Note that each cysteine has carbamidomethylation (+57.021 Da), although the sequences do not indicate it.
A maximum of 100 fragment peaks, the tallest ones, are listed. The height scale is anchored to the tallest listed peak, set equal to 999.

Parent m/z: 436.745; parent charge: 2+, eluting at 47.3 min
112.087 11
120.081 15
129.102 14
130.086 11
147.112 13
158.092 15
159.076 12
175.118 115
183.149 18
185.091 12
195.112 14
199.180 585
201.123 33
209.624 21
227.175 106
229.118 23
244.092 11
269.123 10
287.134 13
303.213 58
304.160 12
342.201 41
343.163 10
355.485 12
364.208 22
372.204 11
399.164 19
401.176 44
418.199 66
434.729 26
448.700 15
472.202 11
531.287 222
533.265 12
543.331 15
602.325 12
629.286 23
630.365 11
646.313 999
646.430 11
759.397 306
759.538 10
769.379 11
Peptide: LLDINER (confident)
PTMs: none
Molecular formula: C37H65N11O13
Calculated monoisotopic mass: 871.4763 Da
Matched intensity: 87%
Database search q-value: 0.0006
Species: Marchantia polymorpha
Matched peaks: y1 = 175.118, y2 = 304.160, y3 = 418.199, y4 = 531.287, y5 = 646.313, y6 = 759.397, b2 = 227.175, b3 = 342.201, y1-NH3 = 158.092, y2-NH3 = 287.134, y3-NH3 = 401.176, y5-NH3 = 629.286, a2 = 199.180, int LD-CO = 201.123, int LD = 229.118, int NE = 244.092, int DINE = 472.202, imm R-NH3 = 112.087

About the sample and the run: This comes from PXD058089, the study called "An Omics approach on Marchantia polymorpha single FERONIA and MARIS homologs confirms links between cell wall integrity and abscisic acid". Taxonomy: Marchantia polymorpha. The sample: run type: fraction series; material: thallus with rhizoids; pooled conditions: Tak-1, Tak-2, Mpfer-1, Mpmri-1; extract: strong cation exchange fractionation; fraction: SCX fraction 6. Peptides were generated by digestion with trypsin. Measured on Q Exactive Plus (HCD).